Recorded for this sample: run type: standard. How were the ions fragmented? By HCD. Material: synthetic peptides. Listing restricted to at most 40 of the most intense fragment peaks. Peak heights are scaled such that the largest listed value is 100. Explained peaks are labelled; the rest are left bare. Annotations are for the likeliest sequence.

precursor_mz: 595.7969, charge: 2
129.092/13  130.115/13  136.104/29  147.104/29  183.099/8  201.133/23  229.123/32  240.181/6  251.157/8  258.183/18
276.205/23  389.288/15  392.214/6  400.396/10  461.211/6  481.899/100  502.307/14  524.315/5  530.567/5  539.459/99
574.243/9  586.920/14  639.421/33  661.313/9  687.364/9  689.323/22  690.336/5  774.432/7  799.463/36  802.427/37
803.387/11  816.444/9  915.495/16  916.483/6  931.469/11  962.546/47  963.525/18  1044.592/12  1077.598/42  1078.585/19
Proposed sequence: IDYC(+57.02)HLIEK, 60%
Measured neutral mass: 1189.579 Da